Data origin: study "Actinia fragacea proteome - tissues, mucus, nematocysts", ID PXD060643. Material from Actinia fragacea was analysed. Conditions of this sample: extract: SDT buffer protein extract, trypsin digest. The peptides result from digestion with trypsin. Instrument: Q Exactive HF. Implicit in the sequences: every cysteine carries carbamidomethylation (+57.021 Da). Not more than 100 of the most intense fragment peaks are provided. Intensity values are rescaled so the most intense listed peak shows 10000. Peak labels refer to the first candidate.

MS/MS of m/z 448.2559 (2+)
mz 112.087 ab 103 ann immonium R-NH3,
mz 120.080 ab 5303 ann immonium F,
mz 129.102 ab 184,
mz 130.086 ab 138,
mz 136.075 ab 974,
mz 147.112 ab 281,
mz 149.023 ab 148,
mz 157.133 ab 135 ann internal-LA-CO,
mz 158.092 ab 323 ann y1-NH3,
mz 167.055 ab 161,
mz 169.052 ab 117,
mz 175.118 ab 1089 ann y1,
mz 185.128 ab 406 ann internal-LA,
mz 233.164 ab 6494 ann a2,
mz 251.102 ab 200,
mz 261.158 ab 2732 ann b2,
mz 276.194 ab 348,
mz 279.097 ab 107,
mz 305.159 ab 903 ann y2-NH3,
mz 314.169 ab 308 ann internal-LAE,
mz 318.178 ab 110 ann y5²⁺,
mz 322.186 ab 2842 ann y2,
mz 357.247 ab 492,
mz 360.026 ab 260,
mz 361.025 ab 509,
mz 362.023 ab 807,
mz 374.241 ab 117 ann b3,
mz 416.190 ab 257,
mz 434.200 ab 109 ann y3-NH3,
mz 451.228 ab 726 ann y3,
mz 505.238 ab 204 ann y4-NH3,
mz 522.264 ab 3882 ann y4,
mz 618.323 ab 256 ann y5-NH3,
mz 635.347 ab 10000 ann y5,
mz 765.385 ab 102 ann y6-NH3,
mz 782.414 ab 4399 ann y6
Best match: IFLAEFR (confidence 99%)
Mods: none
Calculated mass: 894.4963 Da
Explained intensity: 89%
Backbone bonds with an ion: 6 of 6
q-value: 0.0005
Protein match: High mobility group protein B1-like isoform X1 (LOC116287348, A0A6P8HBL0)
Protein positions: 154-160
Cleavage: one end was not made by the enzyme
Order not shown by the fragments: none